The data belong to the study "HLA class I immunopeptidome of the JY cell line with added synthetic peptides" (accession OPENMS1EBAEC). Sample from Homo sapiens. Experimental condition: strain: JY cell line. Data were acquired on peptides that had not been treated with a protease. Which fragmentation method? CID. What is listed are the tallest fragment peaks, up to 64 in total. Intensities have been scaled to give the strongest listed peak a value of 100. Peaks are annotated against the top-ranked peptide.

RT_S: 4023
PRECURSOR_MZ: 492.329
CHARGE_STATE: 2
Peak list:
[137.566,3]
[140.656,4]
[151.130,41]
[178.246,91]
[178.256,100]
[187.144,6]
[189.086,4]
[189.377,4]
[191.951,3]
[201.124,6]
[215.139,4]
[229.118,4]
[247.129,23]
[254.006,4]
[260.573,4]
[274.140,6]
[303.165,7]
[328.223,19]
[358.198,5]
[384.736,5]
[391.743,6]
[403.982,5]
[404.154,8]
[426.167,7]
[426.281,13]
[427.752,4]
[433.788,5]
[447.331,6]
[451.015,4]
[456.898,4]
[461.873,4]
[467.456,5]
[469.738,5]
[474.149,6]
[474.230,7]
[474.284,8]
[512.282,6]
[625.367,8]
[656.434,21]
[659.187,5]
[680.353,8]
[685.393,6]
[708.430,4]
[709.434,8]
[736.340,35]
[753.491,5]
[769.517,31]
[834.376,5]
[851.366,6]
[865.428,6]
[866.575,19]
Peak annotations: [(769.517, "y7"), (215.139, "b2 +TL"), (328.223, "b3 +L"), (656.434, "b6 +KSI"), (753.491, "b7 +P"), (866.575, "b8 +L"), (433.788, "b8^2+"), (187.144, "a2")]
Leading candidate: TLLKSIPLV - 70%; else TILSPIKLV - 25%